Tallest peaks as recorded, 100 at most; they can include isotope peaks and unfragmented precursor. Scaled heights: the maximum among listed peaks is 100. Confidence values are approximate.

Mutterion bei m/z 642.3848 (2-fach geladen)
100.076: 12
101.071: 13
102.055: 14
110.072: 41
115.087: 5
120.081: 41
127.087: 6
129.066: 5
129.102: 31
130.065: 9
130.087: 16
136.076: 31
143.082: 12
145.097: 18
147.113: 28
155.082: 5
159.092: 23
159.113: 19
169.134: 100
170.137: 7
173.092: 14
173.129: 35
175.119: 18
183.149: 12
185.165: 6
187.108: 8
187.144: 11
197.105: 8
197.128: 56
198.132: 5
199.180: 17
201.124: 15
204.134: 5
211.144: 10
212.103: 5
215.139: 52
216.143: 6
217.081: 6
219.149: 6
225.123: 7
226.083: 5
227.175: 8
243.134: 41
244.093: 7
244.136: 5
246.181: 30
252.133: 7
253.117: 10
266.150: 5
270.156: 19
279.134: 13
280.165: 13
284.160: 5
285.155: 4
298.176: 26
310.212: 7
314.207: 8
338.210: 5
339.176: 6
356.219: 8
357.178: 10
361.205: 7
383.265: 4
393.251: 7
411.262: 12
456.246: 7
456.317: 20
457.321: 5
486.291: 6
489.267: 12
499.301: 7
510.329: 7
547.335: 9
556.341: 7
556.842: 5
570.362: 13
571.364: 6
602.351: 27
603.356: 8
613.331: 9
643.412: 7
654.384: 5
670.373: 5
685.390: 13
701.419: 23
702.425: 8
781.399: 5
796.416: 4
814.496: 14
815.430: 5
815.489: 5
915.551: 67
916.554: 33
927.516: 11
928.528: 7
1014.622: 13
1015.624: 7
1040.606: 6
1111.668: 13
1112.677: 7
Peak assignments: 147.113 is y1 +K, 246.181 is y2 +V, 361.205 is y3 +D, 489.267 is y4 +Q, 602.351 is y5 +L, 701.419 is y6 +V, 814.496 is y7 +L, 915.551 is y8 +T, 1014.622 is y9 +V, 1111.668 is y10 +P, 556.341 is y10++, 173.092 is b2 +AT, 129.102 is y1-H2O, 130.087 is y1-NH3, 499.301 is y9-NH3++, 547.335 is y10-H2O++, 155.082 is b2-H2O, 252.133 is b3-H2O, 145.097 is a2, 280.165 is TPV-H2O internal, 298.176 is TPV internal, 314.207 is VTL internal, 357.178 is LQD internal, 411.262 is PVTL internal, 456.246 is VLQD internal, 510.329 is PVTLV internal, 101.071 is immonium Q, 556.842 is y10++ M+1, 603.356 is y5 M+1, 702.425 is y6 M+1, 916.554 is y8 M+1, 1015.624 is y9 M+1, 1112.677 is y10 M+1
Putative peptide: ATPVTLVLQDVK (0.99)
Mods: none
Precursor mass error: +4.2 ppm
Explained intensity: 36%
Cleavages seen: 10 of 11
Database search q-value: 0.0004
Neutral mass: 1282.755 Da
Stretches of unproven order: A1-T2

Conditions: The sample was taken from Drosophila melanogaster. For digestion, trypsin was used. MS2 spectra: HCD, acquired on Q Exactive.